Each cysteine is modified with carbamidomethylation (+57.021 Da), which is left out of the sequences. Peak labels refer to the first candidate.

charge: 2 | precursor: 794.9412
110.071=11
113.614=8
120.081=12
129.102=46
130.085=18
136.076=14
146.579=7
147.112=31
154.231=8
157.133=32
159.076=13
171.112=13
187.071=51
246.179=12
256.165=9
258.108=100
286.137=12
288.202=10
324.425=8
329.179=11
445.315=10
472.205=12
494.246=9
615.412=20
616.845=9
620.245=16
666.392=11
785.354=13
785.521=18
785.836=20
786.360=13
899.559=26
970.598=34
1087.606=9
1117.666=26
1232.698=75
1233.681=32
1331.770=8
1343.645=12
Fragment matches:
| m/z | ion |
|---|---|
| 147.112 | y(1) |
| 445.315 | y(4) |
| 615.412 | y(6) |
| 785.521 | y(8) |
| 899.559 | y(9) |
| 970.598 | y(10) |
| 1117.666 | y(11) |
| 1232.698 | y(12) |
| 616.845 | y(12)++ |
| 1331.770 | y(13) |
| 666.392 | y(13)++ |
| 187.071 | b(2) |
| 258.108 | b(3) |
| 472.205 | b(5) |
| 129.102 | y(1)-H2O |
| 130.085 | y(1)-NH3 |
| 159.076 | a(2) |
| 171.112 | AV internal |
| 286.137 | AVD internal |
| 120.081 | F immonium |
Potential peptides:
#1 DAAVDFANGLGLGLKK	99%
PTMs: none; Chemical formula: C71H117N19O22; Calculated monoisotopic mass: 1587.8621 Da; Intensity explained: 68%; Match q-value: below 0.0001

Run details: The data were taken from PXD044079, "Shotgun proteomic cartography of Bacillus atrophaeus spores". The sample comes from Bacillus atrophaeus ATCC 9372. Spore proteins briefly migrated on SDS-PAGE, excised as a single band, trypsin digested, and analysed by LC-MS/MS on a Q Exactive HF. Experimental condition: strain: ATCC 9372; material: spores; extract: SDS-PAGE single band, trypsin digest. Protein cleavage by trypsin. MS used: Q Exactive HF.